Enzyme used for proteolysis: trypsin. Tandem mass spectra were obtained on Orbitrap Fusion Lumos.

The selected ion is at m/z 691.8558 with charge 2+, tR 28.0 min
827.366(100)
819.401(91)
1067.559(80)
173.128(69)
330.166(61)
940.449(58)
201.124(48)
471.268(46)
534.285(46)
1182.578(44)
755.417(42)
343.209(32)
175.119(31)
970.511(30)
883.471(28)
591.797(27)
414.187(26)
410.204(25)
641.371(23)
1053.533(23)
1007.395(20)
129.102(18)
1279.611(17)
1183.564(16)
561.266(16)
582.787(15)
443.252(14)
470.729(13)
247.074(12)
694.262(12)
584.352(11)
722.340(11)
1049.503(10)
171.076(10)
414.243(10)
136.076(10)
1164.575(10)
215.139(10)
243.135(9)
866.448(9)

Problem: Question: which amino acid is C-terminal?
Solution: Arginine, written R.

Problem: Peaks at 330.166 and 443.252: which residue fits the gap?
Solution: Subtraction gives 113.086, which matches the residue mass of leucine or isoleucine (L/I) (113.084).

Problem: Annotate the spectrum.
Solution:
173.128 a2
175.119 y1
201.124 b2
215.139 int(EI-CO)
243.135 int(EI)
330.166 b3
414.187 y6++
443.252 b4
470.729 y7++
561.266 y4
582.787 y9-H2O++
591.797 y9++
827.366 y6
940.449 y7
1053.533 y8
1164.575 y9-H2O
1182.578 y9

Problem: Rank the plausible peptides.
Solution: TVEILHEEQER
Confidence: fairly high

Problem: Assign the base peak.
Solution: Ion y6 is the peak at m/z 827.366: the last 6 residues (HEEQER), charge 1+.

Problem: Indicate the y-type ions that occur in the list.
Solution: y1, y4, y6, y7, y8 and y9.

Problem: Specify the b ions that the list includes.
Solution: b2, b3 and b4.

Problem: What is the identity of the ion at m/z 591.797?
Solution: m/z 591.797 is assigned as y9++, that is, the last 9 residues (EILHEEQER), charge 2+.